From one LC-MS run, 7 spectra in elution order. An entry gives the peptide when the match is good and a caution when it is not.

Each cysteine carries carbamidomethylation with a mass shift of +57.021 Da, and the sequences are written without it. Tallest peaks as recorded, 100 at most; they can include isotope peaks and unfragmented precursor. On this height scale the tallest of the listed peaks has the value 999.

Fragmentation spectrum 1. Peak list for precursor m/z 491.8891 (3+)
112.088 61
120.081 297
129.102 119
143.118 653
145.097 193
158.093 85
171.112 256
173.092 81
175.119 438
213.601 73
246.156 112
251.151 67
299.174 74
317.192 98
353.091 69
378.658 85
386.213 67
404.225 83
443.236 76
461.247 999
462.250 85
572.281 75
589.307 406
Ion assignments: -
Top candidate: unassigned
Measured neutral mass: 1472.645 Da

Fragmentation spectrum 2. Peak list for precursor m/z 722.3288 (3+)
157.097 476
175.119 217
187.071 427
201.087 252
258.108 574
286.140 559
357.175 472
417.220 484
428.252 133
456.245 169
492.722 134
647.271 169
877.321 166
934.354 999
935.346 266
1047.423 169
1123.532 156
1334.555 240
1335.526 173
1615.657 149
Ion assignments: -
Top candidate: not identified
Measured neutral mass: 2163.965 Da

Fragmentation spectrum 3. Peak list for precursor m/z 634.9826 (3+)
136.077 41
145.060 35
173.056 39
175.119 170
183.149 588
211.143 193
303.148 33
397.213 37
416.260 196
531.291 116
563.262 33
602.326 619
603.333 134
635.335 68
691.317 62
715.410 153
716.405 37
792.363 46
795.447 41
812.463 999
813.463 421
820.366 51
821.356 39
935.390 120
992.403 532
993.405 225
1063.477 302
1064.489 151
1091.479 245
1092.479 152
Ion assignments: -
Top candidate: not identified
Measured neutral mass: 1901.926 Da

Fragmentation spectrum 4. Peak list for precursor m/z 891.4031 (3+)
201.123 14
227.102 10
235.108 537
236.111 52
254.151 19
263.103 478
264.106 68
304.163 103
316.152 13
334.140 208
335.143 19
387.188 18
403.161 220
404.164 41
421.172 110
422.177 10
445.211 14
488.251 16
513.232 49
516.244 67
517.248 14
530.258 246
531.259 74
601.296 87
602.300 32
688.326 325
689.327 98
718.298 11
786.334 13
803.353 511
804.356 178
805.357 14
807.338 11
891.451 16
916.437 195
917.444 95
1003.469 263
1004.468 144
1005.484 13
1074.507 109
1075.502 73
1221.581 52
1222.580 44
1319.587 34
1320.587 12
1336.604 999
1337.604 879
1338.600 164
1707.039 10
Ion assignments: -
Top candidate: no peptide assigned
Measured neutral mass: 2671.187 Da

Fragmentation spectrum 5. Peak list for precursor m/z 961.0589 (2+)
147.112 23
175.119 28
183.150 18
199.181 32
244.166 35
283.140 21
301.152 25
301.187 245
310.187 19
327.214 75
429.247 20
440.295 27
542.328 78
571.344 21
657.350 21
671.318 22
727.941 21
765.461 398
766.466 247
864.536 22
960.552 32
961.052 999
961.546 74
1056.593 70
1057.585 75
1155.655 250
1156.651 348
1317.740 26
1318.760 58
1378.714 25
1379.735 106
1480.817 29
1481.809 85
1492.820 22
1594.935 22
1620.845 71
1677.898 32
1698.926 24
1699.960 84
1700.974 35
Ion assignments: -
Top candidate: no confident match
Measured neutral mass: 1920.103 Da

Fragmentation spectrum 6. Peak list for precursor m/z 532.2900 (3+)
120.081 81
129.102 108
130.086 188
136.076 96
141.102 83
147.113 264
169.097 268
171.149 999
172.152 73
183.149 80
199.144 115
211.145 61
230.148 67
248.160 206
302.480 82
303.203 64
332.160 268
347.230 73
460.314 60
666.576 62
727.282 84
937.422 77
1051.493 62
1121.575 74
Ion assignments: -
Top candidate: no peptide assigned
Measured neutral mass: 1593.848 Da

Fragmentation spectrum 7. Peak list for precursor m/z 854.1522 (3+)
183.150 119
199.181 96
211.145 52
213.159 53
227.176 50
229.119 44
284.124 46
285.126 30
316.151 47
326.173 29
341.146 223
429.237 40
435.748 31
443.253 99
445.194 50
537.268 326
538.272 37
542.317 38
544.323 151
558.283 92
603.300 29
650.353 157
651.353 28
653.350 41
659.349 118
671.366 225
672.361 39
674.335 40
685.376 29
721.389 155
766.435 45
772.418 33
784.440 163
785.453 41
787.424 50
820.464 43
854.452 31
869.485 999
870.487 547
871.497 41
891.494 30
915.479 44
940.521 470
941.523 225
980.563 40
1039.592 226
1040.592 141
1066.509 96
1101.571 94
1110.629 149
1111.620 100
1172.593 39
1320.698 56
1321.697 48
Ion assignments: -
Top candidate: no reliable match
Measured neutral mass: 2559.435 Da
Part of the spectrum fits: LVDEAHAAMAGPLLAWQLANQWR, 3+, precursor 854.44. Ions: b2 213.159, y4 603.300, y5 674.335, y6 787.424, y7 915.479, y9 1172.593

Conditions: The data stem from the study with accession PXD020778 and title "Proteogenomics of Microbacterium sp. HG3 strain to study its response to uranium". Sample species: Microbacterium sp. Conditions of this sample: strain: HG3. Proteolytic enzyme: trypsin. The measurements were made on Q Exactive HF.